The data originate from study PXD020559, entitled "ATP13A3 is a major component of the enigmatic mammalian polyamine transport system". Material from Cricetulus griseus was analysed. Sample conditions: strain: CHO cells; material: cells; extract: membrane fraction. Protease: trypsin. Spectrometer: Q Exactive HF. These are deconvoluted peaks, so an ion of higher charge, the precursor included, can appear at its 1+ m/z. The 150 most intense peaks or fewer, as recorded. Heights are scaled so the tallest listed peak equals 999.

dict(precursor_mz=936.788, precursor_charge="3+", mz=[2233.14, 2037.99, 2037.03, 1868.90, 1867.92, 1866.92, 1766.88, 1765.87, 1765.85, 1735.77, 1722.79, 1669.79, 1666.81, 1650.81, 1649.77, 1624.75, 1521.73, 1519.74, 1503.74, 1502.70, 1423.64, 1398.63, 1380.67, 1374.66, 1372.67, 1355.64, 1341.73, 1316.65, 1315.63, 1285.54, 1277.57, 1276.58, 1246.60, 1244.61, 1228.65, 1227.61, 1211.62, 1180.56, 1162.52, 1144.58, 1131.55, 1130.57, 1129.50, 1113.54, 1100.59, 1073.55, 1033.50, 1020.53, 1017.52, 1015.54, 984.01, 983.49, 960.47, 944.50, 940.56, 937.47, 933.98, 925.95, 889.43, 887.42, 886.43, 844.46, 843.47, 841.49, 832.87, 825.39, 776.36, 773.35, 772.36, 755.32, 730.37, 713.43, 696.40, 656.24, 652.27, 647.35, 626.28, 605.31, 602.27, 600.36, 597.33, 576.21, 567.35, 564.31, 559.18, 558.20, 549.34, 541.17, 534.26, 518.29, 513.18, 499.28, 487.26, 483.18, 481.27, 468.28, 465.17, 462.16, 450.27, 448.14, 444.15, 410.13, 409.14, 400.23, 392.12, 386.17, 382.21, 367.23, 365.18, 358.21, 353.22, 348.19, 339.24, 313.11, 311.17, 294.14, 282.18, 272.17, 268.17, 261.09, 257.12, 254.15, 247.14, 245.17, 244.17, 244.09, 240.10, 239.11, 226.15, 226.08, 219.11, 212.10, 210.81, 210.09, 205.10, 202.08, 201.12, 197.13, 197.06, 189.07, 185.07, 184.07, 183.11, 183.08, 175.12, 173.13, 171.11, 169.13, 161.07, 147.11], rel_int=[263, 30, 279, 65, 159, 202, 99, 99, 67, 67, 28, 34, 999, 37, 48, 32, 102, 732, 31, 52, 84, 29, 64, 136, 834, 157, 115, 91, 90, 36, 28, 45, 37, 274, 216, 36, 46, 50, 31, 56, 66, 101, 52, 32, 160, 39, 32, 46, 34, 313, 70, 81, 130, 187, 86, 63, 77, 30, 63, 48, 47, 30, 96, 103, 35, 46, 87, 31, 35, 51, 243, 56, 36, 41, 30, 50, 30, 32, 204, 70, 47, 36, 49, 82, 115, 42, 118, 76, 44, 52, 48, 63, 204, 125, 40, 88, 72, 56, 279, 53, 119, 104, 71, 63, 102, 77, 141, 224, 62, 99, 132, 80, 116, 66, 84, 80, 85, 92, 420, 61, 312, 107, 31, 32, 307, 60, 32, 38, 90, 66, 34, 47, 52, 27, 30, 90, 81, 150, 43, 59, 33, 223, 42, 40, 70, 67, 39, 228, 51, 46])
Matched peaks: 147.11 = y1 +K, 244.17 = y2 +P, 358.21 = y3 +N, 487.26 = y4 +E, 602.27 = y5 +D, 730.37 = y6 +K, 944.50 = y8 +TL, 1015.54 = y9 +A, 1130.57 = y10 +D, 1244.61 = y11 +N, 1372.67 = y13 +GA, 1519.74 = y14 +F, 1666.81 = y15 +F, 1765.87 = y16 +V, 1866.92 = y17 +T, 983.49 = y18++ +V, 2037.03 = y19 +A, 2233.14 = y21 +PV, 202.08 = b3 +GSG, 462.16 = b5 +ME, 576.21 = b6 +N, 226.15 = y2-H2O, 1113.54 = y10-NH3, 1355.64 = y13-NH3, 1502.70 = y14-NH3, 1649.77 = y15-NH3, 825.39 = y15-NH3++, 184.07 = b3-H2O, 444.15 = b5-H2O, 558.20 = b6-H2O, 559.18 = b6-NH3, 656.24 = b7-NH3, 161.07 = internal GM-CO, 169.13 = internal PV-CO, 171.11 = internal VA, 173.13 = internal VT-CO, 183.11 = internal VT-H2O, 189.07 = internal GM, 197.13 = internal PV, 201.12 = internal VT, 205.10 = internal FG, 212.10 = internal NP, 226.08 = internal EN-H2O, 244.09 = internal EN, 247.14 = internal VF, 261.09 = internal ME, 268.17 = internal PVA, 311.17 = internal NPV, 348.19 = internal TVF, 367.23 = internal PVAV, 382.21 = internal NPVA, 468.28 = internal PVAVT, 567.35 = internal PVAVTV, 185.07 = b3-H2O isotope, 245.17 = y2 isotope, 1766.88 = y16 isotope, 1867.92 = y17 isotope
Shortlist:
  GSGMENPVAVTVFFGANDATLKDENPK, confident, 99%
Calculated monoisotopic mass: 2807.3436 Da | Cleavages seen: 20 of 26 | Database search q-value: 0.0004 | Neutral mass: 2807.342 Da